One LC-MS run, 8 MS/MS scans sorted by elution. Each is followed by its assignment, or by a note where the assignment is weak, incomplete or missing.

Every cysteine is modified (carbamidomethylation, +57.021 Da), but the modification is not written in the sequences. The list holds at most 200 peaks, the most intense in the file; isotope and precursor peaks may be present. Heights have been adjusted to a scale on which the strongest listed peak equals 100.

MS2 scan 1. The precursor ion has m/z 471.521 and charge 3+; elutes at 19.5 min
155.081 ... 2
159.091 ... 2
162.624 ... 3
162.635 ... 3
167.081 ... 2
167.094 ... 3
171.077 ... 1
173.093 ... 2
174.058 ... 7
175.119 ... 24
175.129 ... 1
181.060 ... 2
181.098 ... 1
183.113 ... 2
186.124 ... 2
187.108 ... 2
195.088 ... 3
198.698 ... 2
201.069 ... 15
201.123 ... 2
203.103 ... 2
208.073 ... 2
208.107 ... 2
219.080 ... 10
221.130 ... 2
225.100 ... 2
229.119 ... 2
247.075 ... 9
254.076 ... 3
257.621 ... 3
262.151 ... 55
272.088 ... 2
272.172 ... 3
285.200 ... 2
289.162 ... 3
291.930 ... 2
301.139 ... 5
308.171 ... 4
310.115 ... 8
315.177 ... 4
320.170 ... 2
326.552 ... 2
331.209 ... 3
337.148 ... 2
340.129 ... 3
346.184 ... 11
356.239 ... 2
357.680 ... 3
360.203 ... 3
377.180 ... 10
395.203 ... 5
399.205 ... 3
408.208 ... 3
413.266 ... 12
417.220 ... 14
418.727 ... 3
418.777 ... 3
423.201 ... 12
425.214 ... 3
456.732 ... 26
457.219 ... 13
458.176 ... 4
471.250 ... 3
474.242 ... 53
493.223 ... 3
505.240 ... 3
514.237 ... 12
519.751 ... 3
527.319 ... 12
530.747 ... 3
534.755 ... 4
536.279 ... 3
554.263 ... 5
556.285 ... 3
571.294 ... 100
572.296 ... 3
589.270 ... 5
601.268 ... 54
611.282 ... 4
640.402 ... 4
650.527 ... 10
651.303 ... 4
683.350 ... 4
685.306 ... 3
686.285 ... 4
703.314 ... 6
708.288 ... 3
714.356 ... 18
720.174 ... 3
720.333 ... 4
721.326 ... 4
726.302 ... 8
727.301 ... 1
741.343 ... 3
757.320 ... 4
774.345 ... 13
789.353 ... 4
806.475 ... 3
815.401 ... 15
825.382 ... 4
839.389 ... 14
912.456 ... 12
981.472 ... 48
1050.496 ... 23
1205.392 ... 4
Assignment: MDS(ph)SPTLSHDSR, probability 55%; MDSS(ph)PTLSHDSR, probability 45%
The fragments leave the site open.
From protein: non-specific serine/threonine protein kinase (LOC113077355, A0A6P6N8M0)
Fragment assignments (top candidate): y1 (175.119) | a2 (219.080) | b2 (247.075) | y4(2+) (257.621) | y2 (262.151) | y5(2+) (301.139) | y6(2+) (357.680) | y3 (377.180) | y7(2+) (408.208) | y8(2+) (456.732) | y4 (514.237) | y10-98(2+) (534.755) | y5 (601.268) | y6 (714.356) | y7 (815.401) | y8 (912.456) | y9-18 (981.472)

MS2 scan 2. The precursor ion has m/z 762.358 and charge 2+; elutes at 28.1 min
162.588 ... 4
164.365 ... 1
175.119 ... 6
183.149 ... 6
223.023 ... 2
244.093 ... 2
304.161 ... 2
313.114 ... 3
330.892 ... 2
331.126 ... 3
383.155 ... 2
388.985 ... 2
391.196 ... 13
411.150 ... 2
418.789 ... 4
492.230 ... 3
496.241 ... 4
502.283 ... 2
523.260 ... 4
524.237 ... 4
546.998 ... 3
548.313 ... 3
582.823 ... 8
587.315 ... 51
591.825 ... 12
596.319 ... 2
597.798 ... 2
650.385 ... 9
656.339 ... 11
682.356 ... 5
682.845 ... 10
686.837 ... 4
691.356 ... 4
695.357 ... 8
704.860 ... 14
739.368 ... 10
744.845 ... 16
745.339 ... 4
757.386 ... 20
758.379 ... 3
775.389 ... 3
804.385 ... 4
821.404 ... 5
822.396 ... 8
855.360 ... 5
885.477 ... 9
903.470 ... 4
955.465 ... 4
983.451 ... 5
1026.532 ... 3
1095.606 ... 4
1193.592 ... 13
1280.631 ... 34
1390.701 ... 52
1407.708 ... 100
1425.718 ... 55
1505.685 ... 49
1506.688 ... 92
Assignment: QDSPIKTS(ph)PVSER, probability 95%
Modifications: phosphorylation on S8
Bond coverage: 8 of 12
Fragment assignments: y1 (175.119) | b2 (244.093) | y2 (304.161) | b3-18 (313.114) | b3 (331.126) | y3 (391.196) | b4-17 (411.150) | y8(2+) (492.230) | b5-17 (524.237) | y10-98(2+) (548.313) | y5 (587.315) | y11-98(2+) (591.825) | y6-98 (656.339) | y7-98 (757.386) | y7 (855.360) | y8-98 (885.477) | y8 (983.451) | y10-98 (1095.606) | y10 (1193.592) | y11 (1280.631)

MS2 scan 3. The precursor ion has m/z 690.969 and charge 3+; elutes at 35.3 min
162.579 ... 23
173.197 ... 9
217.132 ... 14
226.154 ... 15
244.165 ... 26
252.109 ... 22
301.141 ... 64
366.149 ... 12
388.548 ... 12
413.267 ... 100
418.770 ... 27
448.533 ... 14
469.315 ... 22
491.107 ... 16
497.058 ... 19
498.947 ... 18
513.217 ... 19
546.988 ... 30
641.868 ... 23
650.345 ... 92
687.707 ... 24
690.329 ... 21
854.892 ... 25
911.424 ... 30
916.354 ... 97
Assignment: NHNFSSNDPFSSTS(ph)PKPK, probability 65%; NHNFSSNDPFSS(ph)TSPKPK, probability 10%; NHNFSSNDPFS(ph)STSPKPK, probability 5%; NHNFSSNDPFSST(ph)SPKPK, probability 5%
The fragments leave the site open.
From protein: Epidermal growth factor receptor substrate 15-like 1 isoform X1 (LOC113040142, A0A6P6J2C6)
Fragment assignments (top candidate): y2-18 (226.154) | y2 (244.165) | b2 (252.109) | b3 (366.149) | y4 (469.315) | b4 (513.217) | y8 (911.424) | b8 (916.354)

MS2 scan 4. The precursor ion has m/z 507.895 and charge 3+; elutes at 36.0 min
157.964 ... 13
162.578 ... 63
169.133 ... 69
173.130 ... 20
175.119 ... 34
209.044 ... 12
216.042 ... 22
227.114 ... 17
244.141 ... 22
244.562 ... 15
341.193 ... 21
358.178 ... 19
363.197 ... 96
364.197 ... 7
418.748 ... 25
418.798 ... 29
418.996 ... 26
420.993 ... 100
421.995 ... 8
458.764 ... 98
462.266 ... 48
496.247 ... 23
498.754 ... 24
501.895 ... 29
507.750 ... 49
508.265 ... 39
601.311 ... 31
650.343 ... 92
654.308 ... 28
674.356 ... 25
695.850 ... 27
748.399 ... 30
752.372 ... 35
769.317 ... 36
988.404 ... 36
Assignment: SRPPYT(ph)DYVSTR, probability 80%; SRPPYTDY(ph)VSTR, probability 20%
The fragments leave the site open.
From protein: non-specific serine/threonine protein kinase (mak, A0A6P6MAJ5)
Fragment assignments (top candidate): y1 (175.119) | b2-17 (227.114) | b2 (244.141) | b3 (341.193) | PPY internal (358.178) | y3 (363.197) | y4 (462.266) | precursor-18(3+) (501.895) | b5 (601.311)

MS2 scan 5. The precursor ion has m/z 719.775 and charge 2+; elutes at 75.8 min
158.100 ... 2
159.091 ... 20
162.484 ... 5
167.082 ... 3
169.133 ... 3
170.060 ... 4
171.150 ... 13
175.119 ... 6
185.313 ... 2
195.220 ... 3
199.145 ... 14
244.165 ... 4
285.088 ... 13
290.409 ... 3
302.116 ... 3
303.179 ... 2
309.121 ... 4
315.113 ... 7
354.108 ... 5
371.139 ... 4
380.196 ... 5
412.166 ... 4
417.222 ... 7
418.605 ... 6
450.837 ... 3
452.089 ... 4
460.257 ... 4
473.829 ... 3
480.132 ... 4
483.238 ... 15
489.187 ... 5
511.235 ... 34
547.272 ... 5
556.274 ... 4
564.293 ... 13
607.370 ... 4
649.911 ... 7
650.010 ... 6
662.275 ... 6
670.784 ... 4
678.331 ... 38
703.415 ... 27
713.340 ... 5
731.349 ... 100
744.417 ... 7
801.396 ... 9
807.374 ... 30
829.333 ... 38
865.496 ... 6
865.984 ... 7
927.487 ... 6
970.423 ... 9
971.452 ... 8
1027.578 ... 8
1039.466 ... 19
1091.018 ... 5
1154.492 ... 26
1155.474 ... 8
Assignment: WDS(ph)YENFNQR, probability 99%
Modifications: phosphorylation on S3
Bond coverage: 8 of 9
Fragment assignments: immonium W (159.091) | y1 (175.119) | b2 (302.116) | y2 (303.179) | b3-98 (371.139) | y3 (417.222) | y4-17 (547.272) | y4 (564.293) | precursor-98(2+) (670.784) | y5 (678.331) | y6 (807.374) | y7 (970.423) | y8-98 (1039.466) | y9-98 (1154.492)

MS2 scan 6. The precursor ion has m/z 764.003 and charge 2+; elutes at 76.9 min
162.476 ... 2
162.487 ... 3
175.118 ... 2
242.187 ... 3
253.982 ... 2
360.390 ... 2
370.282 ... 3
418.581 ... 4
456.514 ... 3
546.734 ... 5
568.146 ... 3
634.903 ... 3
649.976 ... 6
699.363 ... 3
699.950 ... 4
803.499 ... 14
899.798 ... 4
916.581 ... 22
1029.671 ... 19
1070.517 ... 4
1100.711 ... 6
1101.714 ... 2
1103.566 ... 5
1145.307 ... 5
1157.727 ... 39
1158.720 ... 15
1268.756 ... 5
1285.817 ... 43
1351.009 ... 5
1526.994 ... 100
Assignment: KLKGAILTTLLVTR, probability 99%
Modifications: none
Bond coverage: 8 of 13
Fragment assignments: y1 (175.118) | b2 (242.187) | b3 (370.282) | y12-17(2+) (634.903) | y13(2+) (699.950) | y7 (803.499) | y8 (916.581) | y9 (1029.671) | y10 (1100.711) | y10+i (1101.714) | y11 (1157.727) | y11+i (1158.720) | y12 (1285.817) | precursor (1526.994)

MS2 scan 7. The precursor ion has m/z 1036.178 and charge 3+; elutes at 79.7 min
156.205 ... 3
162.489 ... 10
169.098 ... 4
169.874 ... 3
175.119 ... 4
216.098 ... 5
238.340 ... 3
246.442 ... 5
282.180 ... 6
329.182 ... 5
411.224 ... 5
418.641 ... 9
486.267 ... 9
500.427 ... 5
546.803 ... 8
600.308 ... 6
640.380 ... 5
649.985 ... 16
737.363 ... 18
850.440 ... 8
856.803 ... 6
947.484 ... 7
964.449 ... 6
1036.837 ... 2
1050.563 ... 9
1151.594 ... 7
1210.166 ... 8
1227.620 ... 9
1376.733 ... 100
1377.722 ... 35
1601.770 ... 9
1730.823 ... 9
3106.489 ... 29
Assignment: TNLASS(ph)PKDTGPAPALEPQTTVIHNPVDR, probability 65%; TNLAS(ph)SPKDTGPAPALEPQTTVIHNPVDR, probability 15%; TNLASSPKDT(ph)GPAPALEPQTTVIHNPVDR, probability 10%
The fragments leave the site open.
Fragment assignments (top candidate): PA internal (169.098) | y1 (175.119) | b2 (216.098) | PAL internal (282.180) | b3 (329.182) | PALE internal (411.224) | y4 (486.267) | y5 (600.308) | y6 (737.363) | y7 (850.440) | y9 (1050.563) | y10 (1151.594) | y12 (1376.733) | b16 (1601.770) | b17 (1730.823)

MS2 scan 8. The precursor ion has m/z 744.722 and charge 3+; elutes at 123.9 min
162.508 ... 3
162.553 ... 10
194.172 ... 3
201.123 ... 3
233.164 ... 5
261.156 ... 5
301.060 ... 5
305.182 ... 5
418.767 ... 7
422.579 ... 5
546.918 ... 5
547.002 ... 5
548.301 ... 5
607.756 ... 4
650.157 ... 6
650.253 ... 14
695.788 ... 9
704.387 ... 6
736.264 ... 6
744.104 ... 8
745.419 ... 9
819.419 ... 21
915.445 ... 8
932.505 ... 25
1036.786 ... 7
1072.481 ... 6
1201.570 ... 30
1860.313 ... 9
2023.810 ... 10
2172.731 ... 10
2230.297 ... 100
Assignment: DTRPSSASLSQAVLDGVSSLGGK, probability 90%
Modifications: none
Bond coverage: 7 of 22
Fragment assignments: y3 (261.156) | y6 (548.301) | y8 (704.387) | y9 (819.419) | b9 (915.445) | y10 (932.505) | b12 (1201.570)

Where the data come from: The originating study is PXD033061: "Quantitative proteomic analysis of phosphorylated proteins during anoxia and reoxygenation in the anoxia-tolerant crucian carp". Species of origin: Carassius carassius. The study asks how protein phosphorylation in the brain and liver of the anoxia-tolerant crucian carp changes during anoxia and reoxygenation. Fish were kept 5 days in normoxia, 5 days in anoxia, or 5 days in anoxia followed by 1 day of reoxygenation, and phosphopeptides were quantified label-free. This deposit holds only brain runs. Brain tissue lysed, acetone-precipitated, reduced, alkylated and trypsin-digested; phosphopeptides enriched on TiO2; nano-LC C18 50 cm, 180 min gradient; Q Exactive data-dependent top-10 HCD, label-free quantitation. Sample details: material: brain; extract: phosphopeptides (TiO2 enrichment). Digest: trypsin. Tandem mass spectra were obtained on Q Exactive.